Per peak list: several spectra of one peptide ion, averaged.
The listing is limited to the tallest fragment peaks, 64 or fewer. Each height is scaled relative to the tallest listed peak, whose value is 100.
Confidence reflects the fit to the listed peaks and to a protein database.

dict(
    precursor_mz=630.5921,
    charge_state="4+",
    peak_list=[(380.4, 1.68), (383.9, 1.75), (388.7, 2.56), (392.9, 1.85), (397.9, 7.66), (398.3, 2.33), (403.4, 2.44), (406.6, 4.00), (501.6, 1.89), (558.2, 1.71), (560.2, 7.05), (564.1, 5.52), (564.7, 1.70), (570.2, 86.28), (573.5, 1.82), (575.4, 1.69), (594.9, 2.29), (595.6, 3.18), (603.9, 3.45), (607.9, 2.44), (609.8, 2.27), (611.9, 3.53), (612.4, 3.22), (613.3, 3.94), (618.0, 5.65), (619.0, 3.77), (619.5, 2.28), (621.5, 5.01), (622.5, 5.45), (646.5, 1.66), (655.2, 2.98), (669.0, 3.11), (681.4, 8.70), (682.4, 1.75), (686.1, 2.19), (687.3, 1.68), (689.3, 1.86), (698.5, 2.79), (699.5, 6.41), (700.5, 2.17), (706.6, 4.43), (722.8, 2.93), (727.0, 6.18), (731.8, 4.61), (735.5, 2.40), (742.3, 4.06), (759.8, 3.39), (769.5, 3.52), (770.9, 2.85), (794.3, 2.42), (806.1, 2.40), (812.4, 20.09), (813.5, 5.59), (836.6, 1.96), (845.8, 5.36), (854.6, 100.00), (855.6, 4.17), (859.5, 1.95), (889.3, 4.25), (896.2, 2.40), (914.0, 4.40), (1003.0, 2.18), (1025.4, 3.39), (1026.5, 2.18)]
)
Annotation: 854.6 = y15++, 570.2 = y15+++, 812.4 = b8+, 681.4 = b7-H2O+, 682.4 = b7-H2O+ isotope, 813.5 = b8+ isotope
Likeliest peptide: DKPISASIPQSSSIEHVLNILDR, probability 99%
Formula: C109H183N31O37 | Calculated mass: 2518.3391 Da | Explained intensity: 54% | Residues whose order the peaks leave open: D1-I8, P9-R23

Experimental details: The sample derives from Schizosaccharomyces pombe. Fragmentation: CID. Low-resolution MS/MS; allow 0.5 m/z on fragment masses.